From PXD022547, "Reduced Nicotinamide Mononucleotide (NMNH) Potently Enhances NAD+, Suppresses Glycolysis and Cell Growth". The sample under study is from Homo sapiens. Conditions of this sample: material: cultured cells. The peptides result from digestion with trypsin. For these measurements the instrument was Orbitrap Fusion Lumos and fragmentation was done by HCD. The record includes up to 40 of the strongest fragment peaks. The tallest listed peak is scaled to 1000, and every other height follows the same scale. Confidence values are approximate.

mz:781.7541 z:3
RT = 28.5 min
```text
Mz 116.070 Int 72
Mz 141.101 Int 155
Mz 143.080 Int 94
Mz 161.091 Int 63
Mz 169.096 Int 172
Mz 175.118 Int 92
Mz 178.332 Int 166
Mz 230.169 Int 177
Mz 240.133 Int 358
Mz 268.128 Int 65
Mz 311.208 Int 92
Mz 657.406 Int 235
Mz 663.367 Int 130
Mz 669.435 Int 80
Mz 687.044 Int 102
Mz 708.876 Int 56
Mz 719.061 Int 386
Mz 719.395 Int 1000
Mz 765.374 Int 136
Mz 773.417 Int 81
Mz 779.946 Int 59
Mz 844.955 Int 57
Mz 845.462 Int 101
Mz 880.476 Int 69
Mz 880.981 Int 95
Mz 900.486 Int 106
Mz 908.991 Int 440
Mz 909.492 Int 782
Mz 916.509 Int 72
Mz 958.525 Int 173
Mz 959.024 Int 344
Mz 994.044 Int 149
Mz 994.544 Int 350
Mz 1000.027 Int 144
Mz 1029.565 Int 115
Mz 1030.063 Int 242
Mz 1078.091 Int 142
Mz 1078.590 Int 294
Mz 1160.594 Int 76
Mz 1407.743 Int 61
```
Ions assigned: 161.091 a2; 175.118 y1; 230.169 tag ion; 240.133 int(PAA); 268.128 b3-H2O; 657.406 y7++; 669.435 y3; 719.061 y16+++; 844.955 y10++; 845.462 y10++ isotope; 880.476 y11++; 880.981 y11++ isotope; 900.486 y12-NH3++; 908.991 y12++; 909.492 y12++ isotope; 958.525 y13++; 959.024 y13++ isotope; 994.044 y14++; 994.544 y14++ isotope; 1029.565 y15++; 1030.063 y15++ isotope; 1078.091 y16++; 1078.590 y16++ isotope
Assignment: STPAAVGAMEDK(tmt)SAEHK(tmt)R
Posterior probability: 99%
Alternative assignments: none in contention
PTMs: a TMT 6/10/11-plex tag on K12 and a TMT 6/10/11-plex tag on K17
Error: -0.6 ppm
Share of listed intensity explained: 65%
Source protein: Testin (TES, Q9UGI8)
Location: 214-231
Stretches of unproven order: S1-T2, M9-D11, K12-E15, H16-K17